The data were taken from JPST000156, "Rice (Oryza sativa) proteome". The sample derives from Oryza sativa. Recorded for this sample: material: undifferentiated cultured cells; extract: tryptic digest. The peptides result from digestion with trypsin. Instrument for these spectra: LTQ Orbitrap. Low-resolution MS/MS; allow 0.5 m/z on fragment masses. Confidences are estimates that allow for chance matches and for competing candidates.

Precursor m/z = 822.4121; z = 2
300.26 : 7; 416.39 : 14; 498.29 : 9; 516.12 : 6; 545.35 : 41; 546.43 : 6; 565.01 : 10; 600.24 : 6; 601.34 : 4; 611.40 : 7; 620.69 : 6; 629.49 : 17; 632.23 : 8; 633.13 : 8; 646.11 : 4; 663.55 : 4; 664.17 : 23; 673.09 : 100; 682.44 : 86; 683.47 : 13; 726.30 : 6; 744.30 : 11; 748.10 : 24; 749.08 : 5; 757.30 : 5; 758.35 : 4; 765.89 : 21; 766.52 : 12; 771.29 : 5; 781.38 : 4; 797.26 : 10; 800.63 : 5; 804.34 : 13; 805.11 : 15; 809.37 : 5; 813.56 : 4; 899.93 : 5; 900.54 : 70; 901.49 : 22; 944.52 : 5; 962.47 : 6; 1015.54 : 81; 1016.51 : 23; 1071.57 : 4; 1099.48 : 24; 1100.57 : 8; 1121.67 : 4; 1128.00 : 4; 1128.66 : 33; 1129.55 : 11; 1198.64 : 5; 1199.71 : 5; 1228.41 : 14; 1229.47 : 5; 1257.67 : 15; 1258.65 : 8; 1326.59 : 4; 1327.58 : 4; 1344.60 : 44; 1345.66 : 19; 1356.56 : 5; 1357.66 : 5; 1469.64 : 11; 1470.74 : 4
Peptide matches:
1. LWSELDAFHEQLR | very strong
Mods: none | Chemical formula: C75H110N20O22 | Monoisotopic mass: 1642.8104 Da | Mass error: -0.4 ppm | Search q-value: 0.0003 | Residues the ladder does not order: A7-F8
Annotation:
  416.39 y3
  545.35 y4
  682.44 y5
  900.54 y7
  1015.54 y8
  1128.66 y9
  565.01 y9(2+)
  1257.67 y10
  1344.60 y11
  673.09 y11(2+)
  765.89 y12(2+)
  300.26 b2
  516.12 b4
  744.30 b6
  962.47 b8
  1099.48 b9
  1228.41 b10
  1356.56 b11
  1469.64 b12
  1326.59 y11-H2O
  1327.58 y11-NH3
  498.29 b4-H2O
  611.40 b5-H2O
  726.30 b6-H2O
  797.26 b7-H2O
  944.52 b8-H2O
  1071.57 a9
  629.49 b5 or y10(2+)
  813.56 precursor-H2O(2+)
  546.43 y4 M+1
  683.47 y5 M+1
  901.49 y7 M+1
  1016.51 y8 M+1
  1100.57 b9 M+1
  1129.55 y9 M+1
  1229.47 b10 M+1
  1258.65 y10 M+1
  1345.66 y11 M+1
  1357.66 b11 M+1
  1470.74 b12 M+1